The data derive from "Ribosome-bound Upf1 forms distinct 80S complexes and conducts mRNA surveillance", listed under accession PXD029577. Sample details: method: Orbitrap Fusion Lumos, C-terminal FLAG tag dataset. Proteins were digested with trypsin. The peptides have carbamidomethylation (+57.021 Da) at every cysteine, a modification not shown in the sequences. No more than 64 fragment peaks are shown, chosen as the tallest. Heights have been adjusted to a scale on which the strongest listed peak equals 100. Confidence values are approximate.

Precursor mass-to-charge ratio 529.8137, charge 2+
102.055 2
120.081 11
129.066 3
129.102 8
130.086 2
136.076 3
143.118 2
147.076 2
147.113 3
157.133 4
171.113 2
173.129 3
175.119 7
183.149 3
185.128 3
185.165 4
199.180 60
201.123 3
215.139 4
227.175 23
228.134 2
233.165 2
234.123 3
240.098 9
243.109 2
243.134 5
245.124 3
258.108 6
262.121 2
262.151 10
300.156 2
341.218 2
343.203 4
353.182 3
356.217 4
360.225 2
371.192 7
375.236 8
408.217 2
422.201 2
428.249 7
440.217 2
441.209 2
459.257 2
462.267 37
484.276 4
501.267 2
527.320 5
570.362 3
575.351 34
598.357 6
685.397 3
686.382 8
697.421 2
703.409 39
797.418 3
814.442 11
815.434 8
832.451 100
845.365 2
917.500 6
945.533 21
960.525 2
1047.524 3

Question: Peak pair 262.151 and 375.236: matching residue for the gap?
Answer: That is a gap of 113.085, so it matches leucine or isoleucine (L/I) (residue mass 113.084).

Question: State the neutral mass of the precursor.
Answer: A neutral mass of 1057.613 Da follows from (m/z − 1.00728) × 2.

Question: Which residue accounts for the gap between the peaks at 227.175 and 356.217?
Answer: With a residue mass of 129.043, glutamate (E) matches the gap of 129.042.

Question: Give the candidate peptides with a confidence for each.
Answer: LLEQLSISR
How sure: firm

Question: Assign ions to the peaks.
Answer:
  175.119 y1
  262.151 y2
  375.236 y3
  462.267 y4
  575.351 y5
  703.409 y6
  832.451 y7
  945.533 y8
  227.175 b2
  356.217 b3
  484.276 b4
  245.124 y2-NH3
  685.397 y6-H2O
  686.382 y6-NH3
  343.203 y6-H2O 2+
  814.442 y7-H2O
  408.217 y7-NH3 2+
  199.180 a2
  173.129 int LS-CO
  201.123 int LS
  215.139 int LE-CO
  240.098 int EQ-H2O
  243.134 int LE
  258.108 int EQ
  353.182 int LEQ-H2O
  371.192 int LEQ
  102.055 immonium E

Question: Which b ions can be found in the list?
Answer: b2, b3 and b4.

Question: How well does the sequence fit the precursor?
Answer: The error is -0.3 ppm, given a calculated m/z of 529.8139.

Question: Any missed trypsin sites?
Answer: Missed cleavages: none.

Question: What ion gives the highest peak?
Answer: Ion y7 is the peak at m/z 832.451: the last 7 residues (EQLSISR), charge 1+.